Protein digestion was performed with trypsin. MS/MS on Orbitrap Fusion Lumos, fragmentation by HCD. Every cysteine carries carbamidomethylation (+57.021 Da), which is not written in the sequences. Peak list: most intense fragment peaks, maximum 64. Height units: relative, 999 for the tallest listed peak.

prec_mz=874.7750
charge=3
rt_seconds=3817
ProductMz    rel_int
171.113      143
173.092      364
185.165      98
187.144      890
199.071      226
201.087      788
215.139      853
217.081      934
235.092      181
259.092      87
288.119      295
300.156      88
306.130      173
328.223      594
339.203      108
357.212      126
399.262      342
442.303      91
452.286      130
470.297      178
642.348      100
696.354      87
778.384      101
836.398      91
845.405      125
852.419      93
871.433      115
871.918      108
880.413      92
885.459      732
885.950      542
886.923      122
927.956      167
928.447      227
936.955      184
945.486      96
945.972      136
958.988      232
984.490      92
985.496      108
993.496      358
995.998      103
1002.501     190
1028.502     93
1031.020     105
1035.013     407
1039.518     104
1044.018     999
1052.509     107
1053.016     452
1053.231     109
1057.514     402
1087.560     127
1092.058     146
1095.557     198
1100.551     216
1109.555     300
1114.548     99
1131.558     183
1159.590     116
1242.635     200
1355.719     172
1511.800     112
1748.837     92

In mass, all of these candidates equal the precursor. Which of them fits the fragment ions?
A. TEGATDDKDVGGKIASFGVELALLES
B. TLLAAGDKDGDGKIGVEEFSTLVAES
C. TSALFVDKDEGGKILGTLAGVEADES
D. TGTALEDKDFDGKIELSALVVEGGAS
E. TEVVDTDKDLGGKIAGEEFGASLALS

B, i.e. TLLAAGDKDGDGKIGVEEFSTLVAES.

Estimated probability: 0.99
Fragment ions:
| m/z | ion |
|---|---|
| 171.113 | internal IG |
| 173.092 | internal AE-CO |
| 187.144 | a2 |
| 201.087 | internal AE |
| 215.139 | b2 |
| 217.081 | y2-H2O |
| 235.092 | y2 |
| 259.092 | internal EE |
| 288.119 | y3-H2O |
| 300.156 | internal VAE |
| 306.130 | y3 |
| 328.223 | b3 |
| 399.262 | b4 |
| 442.303 | a5 |
| 452.286 | b5-H2O |
| 470.297 | b5 |
| 642.348 | b7 |
| 885.459 | b9 |
| 958.988 | b19 2+ |
| 993.496 | b20-H2O 2+ |
| 1002.501 | b20 2+ |
| 1039.518 | b11-H2O |
| 1044.018 | b21-H2O 2+ |
| 1053.016 | b21 2+ |
| 1057.514 | b11 |
| 1100.551 | b22-H2O 2+ |
| 1109.555 | b22 2+ |
| 1114.548 | b12 |
| 1242.635 | b13 |
| 1355.719 | b14 |
| 1511.800 | b16 |